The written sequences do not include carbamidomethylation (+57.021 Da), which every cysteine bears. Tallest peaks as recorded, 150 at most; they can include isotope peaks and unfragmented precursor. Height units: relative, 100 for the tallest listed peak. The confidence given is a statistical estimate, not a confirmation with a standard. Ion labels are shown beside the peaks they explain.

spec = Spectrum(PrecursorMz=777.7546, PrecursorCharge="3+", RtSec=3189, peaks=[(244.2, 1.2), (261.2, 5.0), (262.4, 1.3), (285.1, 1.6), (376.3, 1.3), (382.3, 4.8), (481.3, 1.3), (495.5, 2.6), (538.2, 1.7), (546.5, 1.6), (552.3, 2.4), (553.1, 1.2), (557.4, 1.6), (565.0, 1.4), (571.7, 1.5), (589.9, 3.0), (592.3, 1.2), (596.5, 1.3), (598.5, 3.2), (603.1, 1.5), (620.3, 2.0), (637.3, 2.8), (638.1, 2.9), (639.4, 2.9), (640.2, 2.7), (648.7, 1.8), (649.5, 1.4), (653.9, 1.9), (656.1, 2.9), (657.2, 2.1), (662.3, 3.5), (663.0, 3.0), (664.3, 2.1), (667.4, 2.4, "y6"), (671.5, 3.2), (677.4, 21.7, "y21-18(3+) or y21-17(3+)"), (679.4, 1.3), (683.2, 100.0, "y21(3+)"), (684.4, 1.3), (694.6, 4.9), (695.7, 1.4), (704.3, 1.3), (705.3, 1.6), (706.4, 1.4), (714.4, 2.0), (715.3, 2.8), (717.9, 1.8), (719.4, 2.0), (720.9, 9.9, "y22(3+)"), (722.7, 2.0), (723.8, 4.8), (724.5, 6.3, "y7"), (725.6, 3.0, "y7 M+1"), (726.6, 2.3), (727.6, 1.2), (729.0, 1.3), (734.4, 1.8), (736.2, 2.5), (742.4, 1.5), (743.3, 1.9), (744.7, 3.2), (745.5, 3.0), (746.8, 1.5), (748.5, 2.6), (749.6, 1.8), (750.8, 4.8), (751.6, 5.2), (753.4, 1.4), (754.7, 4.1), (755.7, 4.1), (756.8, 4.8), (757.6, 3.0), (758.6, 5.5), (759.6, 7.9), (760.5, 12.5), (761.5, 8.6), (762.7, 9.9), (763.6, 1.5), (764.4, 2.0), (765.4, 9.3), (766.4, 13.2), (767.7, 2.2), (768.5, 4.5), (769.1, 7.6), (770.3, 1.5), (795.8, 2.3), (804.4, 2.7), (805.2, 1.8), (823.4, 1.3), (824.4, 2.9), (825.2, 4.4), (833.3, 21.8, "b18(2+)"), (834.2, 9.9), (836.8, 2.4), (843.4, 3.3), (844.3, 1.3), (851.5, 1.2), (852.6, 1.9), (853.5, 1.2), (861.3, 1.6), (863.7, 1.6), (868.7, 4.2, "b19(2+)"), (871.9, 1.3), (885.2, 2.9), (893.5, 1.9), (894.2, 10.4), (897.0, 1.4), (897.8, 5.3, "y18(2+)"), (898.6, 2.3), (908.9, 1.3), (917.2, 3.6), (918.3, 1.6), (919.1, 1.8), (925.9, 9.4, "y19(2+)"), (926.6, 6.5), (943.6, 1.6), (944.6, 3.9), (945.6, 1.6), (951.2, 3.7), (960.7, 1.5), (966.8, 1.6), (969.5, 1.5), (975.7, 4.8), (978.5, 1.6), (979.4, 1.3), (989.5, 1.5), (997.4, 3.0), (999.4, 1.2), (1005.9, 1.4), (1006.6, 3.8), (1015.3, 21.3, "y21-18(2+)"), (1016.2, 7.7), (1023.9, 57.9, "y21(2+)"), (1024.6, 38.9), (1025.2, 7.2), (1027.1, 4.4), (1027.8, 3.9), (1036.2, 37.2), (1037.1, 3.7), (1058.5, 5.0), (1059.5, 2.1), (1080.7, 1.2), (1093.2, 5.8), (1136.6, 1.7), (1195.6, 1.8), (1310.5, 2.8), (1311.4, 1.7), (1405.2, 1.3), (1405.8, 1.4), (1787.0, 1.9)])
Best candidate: GNIPVGK[Label:13C(6)]PGSGATHNTLGATLDNK[Label:13C(6)]
How sure: fair
Measured neutral mass: 2330.242 Da

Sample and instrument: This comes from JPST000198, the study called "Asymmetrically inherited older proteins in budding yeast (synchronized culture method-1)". Origin (species): Saccharomyces cerevisiae. Sample conditions: material: daughter cells; treatment: alpha-factor synchronization; time: one cell cycle after G1 release; fraction: fraction 22. Proteolytic enzyme: trypsin. The mass spectrometer was LTQ Orbitrap. Low-resolution MS/MS; allow 0.5 m/z on fragment masses.